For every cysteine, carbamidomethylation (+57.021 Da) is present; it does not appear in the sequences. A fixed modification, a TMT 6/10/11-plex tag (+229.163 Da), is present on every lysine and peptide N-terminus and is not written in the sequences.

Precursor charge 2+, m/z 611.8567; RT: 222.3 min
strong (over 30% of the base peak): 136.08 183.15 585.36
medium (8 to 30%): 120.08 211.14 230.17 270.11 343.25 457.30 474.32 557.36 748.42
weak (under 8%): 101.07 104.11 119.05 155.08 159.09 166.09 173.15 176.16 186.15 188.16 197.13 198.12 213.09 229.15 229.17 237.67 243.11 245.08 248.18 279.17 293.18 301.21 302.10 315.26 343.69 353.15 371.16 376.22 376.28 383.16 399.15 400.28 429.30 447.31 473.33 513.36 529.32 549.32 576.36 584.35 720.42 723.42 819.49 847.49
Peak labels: 166.09 -> y1; 279.17 -> y2; 376.22 -> y3; 343.25 -> b1; 457.30 -> b2; 585.36 -> b3; 748.42 -> b4; 847.49 -> b5; 315.26 -> a1; 429.30 -> a2; 557.36 -> a3; 720.42 -> a4; 819.49 -> a5; 101.07 -> Q immonium; 120.08 -> F immonium; 136.08 -> Y immonium; 230.17 -> tag ion
Best hit: INQYVPIF (0.99)
Error: +2.3 ppm; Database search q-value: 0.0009; Precursor neutral mass: 1221.699 Da; Order taken from the database: none

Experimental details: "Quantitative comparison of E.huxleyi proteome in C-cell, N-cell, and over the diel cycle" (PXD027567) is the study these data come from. Species sampled: Emiliania huxleyi. The proteins had been digested by trypsin. Precursors were fragmented using HCD; instrument: Q Exactive HF.